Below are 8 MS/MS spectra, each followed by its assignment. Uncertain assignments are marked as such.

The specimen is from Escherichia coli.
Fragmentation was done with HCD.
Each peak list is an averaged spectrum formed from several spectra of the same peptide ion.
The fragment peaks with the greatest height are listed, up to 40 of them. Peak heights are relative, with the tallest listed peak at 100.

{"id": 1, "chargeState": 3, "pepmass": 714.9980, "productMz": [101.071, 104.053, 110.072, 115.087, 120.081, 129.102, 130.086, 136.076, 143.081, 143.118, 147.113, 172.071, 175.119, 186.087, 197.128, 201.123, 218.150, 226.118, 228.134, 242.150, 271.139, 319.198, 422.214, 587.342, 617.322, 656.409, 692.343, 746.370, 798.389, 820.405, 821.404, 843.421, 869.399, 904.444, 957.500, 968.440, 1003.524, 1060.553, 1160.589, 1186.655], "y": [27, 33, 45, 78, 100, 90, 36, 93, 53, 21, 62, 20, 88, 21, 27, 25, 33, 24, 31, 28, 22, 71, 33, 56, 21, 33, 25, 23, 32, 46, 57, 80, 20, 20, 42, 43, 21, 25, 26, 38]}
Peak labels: {"101.071": "imm Q", "104.053": "imm M", "175.119": "y1", "422.214": "y7^2", "617.322": "y5", "692.343": "y12^2", "746.370": "y6", "843.421": "y7"}
Possible sequences:
#1 Q[Gln->pyro-Glu]MLQEM[Oxidation]GREPTPEELAER [60%]
#2 Q[Gln->pyro-Glu]M[Oxidation]LQEMGREPTPEELAER [30%]

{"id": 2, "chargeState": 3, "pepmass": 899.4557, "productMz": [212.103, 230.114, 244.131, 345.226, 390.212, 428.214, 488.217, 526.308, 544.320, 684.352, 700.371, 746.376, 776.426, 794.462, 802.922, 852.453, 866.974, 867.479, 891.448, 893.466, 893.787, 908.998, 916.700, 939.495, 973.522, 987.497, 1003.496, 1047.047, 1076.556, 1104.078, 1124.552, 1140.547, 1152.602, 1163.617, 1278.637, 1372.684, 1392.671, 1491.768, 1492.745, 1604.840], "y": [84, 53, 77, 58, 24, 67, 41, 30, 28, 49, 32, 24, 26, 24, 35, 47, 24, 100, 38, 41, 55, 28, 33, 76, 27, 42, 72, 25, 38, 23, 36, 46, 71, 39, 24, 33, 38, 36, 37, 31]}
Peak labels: {"212.103": "b2-H2O", "230.114": "b2", "244.131": "int KD", "488.217": "int PNFE", "544.320": "y5-NH3", "700.371": "int PNFEIV", "746.376": "y14^2", "776.426": "y7", "802.922": "y15^2", "852.453": "y16^2", "891.448": "y8", "893.466": "prec-H2O^3", "893.787": "prec-NH3^3", "908.998": "y17^2", "973.522": "y18^2", "1047.047": "y19^2", "1104.078": "y20^2", "1152.602": "y21^2", "1163.617": "y11", "1278.637": "y12", "1392.671": "y13", "1491.768": "y14", "1604.840": "y15"}
Possible sequences:
#1 QTYPNFEIVIVNDGSKDNTSSVLR [99%]
Matched intensity: 54%; Bond coverage: 14 of 23

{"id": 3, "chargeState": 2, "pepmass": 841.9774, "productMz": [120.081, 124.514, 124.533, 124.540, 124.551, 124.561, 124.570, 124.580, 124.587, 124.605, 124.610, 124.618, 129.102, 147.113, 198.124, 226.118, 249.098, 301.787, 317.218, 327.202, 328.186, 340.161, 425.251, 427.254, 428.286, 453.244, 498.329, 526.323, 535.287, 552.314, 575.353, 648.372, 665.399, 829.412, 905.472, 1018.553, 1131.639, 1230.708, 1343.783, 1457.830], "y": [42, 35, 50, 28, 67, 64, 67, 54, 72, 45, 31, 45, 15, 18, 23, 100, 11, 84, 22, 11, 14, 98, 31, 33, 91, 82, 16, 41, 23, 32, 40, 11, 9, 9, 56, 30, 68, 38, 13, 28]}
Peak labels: {"120.081": "imm F", "129.102": "y1-H2O", "147.113": "y1", "198.124": "a2", "226.118": "b2", "327.202": "int NLV", "340.161": "b3", "425.251": "a4", "428.286": "y4", "453.244": "b4", "535.287": "b5-NH3", "552.314": "b5", "575.353": "y5", "648.372": "b6-NH3", "665.399": "b6", "905.472": "y8", "1018.553": "y9", "1131.639": "y10", "1230.708": "y11", "1343.783": "y12", "1457.830": "y13"}
Possible sequences:
#1 PQNLVLLSQDFPALK [99%]
Matched intensity: 52%; Bond coverage: 9 of 14

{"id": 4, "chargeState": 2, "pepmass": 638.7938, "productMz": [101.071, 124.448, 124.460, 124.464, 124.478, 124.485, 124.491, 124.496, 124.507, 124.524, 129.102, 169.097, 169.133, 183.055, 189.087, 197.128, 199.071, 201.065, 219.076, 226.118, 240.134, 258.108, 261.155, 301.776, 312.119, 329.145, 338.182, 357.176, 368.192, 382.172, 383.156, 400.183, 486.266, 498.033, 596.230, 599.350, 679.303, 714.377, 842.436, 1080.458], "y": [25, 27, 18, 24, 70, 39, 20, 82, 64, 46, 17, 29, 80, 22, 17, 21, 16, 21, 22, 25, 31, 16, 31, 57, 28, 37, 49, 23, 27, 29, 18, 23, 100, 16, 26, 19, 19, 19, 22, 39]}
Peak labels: {"101.071": "imm Q", "169.133": "a2", "197.128": "b2", "338.182": "y2", "679.303": "y5", "1080.458": "y9"}
Possible sequences:
#1 PVSGEQPEDYR [90%]
Matched intensity: 18%; Bond coverage: 3 of 10

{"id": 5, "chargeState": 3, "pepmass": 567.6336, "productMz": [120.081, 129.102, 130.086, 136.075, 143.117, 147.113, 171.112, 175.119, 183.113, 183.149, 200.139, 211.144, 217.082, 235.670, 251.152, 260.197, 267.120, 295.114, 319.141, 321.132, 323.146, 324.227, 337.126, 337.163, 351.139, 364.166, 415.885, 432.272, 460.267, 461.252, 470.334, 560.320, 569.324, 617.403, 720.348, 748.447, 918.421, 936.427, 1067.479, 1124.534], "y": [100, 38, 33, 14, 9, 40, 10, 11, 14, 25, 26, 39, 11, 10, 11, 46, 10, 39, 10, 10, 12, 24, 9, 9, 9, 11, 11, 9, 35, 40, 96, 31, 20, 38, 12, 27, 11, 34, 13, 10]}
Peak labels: {"120.081": "imm F", "129.102": "y1-H2O", "130.086": "y1-NH3", "147.113": "y1", "183.149": "int PL-CO", "200.139": "a2", "211.144": "int PL", "217.082": "int SE", "235.670": "y4^2", "251.152": "int LH", "260.197": "y2", "324.227": "int PLL", "460.267": "b4-H2O", "461.252": "b4-NH3", "470.334": "y4", "560.320": "b5-NH3", "617.403": "y5", "720.348": "b6-NH3", "748.447": "y6", "936.427": "b8-NH3", "1067.479": "b9-NH3", "1124.534": "y9"}
Possible sequences:
#1 QVLHVC[Carbamidomethyl]SEMFPLLK [90%]
Matched intensity: 76%; Bond coverage: 6 of 13

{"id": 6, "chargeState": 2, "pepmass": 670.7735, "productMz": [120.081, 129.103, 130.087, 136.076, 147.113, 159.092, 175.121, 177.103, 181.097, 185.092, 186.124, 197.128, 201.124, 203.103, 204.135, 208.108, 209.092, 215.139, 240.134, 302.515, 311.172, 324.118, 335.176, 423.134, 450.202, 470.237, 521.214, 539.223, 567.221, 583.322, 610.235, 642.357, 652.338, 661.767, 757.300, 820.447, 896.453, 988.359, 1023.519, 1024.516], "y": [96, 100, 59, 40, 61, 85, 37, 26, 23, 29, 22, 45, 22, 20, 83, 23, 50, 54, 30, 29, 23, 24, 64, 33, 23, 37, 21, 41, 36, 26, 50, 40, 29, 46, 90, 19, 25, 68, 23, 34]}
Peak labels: {"120.081": "imm F", "129.103": "y1-H2O", "130.087": "y1-NH3", "147.113": "y1", "159.092": "imm W", "186.124": "y2-H2O", "204.135": "y2", "208.108": "b2-H2O", "209.092": "b2-NH3", "324.118": "b3-NH3", "335.176": "y3", "423.134": "int FC[Carbamidomethyl]D", "450.202": "y4", "567.221": "b5-NH3", "610.235": "y5", "661.767": "prec-H2O^2", "757.300": "y6", "988.359": "b8-H2O"}
Possible sequences:
#1 QPDGWFC[Carbamidomethyl]DMGK [99%]
Matched intensity: 60%; Bond coverage: 6 of 10

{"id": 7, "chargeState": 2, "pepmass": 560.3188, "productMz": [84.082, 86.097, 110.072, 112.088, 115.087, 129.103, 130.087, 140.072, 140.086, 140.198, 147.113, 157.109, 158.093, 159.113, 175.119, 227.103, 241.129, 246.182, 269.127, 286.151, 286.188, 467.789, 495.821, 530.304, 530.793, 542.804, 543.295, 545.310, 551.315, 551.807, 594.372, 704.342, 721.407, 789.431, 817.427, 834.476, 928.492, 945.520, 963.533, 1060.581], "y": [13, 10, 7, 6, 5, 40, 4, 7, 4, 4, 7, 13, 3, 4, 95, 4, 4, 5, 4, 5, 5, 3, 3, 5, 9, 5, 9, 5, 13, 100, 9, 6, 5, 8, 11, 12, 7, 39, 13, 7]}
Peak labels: {"84.082": "imm K-NH3", "86.097": "imm L/I", "112.088": "imm R-NH3", "157.109": "y1-H2O", "158.093": "y1-NH3", "175.119": "y1", "269.127": "b2-NH3", "286.151": "b2", "286.188": "y2-NH3", "551.315": "prec-H2O^2", "551.807": "prec-NH3^2", "704.342": "b6", "721.407": "y6", "789.431": "a7", "817.427": "b7", "928.492": "b8-NH3", "945.520": "b8", "963.533": "y8"}
Possible sequences:
#1 REISMSIKR [99%]
Matched intensity: 68%; Bond coverage: 6 of 8

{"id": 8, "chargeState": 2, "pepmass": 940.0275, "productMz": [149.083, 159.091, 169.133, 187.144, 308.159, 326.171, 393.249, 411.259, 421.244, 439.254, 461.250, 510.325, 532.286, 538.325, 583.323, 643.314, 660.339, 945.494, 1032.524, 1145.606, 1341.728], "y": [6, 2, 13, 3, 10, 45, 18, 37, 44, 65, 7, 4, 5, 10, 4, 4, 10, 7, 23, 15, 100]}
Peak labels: {"159.091": "imm W", "308.159": "b3-H2O", "326.171": "b3", "411.259": "a4", "421.244": "b4-H2O", "439.254": "b4", "461.250": "y4", "510.325": "a5", "532.286": "y5", "538.325": "b5", "583.323": "int PVISW", "643.314": "y6-NH3", "660.339": "y6", "945.494": "y8", "1032.524": "y9", "1145.606": "y10", "1341.728": "y12"}
Possible sequences:
#1 Q[Gln->pyro-Glu]ITLVPVISWVQAGAWK [99%]
Matched intensity: 91%; Bond coverage: 9 of 16